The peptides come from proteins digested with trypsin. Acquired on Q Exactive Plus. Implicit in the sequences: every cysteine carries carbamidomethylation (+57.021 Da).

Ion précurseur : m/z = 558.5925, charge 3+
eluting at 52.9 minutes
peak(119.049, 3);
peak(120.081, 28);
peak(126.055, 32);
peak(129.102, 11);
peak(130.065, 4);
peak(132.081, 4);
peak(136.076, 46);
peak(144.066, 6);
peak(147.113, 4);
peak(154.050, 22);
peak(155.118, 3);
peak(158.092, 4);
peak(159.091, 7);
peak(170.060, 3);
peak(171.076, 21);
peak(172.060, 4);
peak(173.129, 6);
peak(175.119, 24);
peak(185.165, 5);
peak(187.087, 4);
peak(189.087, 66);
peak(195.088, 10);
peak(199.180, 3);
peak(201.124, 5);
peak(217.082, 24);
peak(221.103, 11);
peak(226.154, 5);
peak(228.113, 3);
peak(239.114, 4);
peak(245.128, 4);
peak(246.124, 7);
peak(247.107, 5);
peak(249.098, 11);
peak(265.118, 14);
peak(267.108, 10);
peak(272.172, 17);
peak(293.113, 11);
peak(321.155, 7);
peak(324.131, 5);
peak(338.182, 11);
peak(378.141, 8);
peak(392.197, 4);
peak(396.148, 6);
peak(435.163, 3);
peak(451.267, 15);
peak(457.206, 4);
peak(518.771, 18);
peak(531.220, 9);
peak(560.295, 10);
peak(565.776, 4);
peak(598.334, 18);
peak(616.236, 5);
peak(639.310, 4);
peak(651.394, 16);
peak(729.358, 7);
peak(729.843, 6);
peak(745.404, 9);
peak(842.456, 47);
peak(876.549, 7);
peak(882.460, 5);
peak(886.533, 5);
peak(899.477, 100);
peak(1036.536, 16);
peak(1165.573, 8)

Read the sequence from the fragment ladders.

Taking the precursor at m/z 558.5925 with its charge of 3+, we get a neutral mass of 1672.756 Da.

The y-ion series, read from the C-terminus, with a start of 19.018 (water plus a proton):
y1 175.119: +156.101 = R
y2 338.182: +163.063 = Y
y3 451.267: +113.085 = L/I
y4 598.334: +147.067 = F
y5 745.404: +147.070 = F
y6 842.456: +97.052 = P
y7 899.477: +57.021 = G
y8 1036.536: +137.059 = H
y9 1165.573: +129.037 = E
MH+ exceeds the last y ion by 508.19, corresponding to an unassigned stretch

From these steps alone: <gap 508.19>EHGPFFLYR. Mass does not tell L from I, so L stands for either.

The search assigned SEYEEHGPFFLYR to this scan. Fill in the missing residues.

508.19 Da is SEYE, whose residues add up to 508.181.
The whole peptide comes to 1672.752 Da, against 1672.756 measured.

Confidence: high, 99%
Ion assignments: {"imm. F": 120.081, "imm. Y": 136.076, "y1-17": 158.092, "y1": 175.119, "a2": 189.087, "internal HG": 195.088, "b2": 217.082, "internal EH-28": 239.114, "internal PF": 245.128, "internal EH-18": 249.098, "internal EY-28": 265.118, "internal EH": 267.108, "internal EY": 293.113, "y2-17": 321.155, "internal EHG": 324.131, "y2": 338.182, "internal EEH-18": 378.141, "internal PFF": 392.197, "internal EEH": 396.148, "y3": 451.267, "y8^2+": 518.771, "y4": 598.334, "y5": 745.404, "y6": 842.456, "y7": 899.477, "y8": 1036.536, "y9": 1165.573}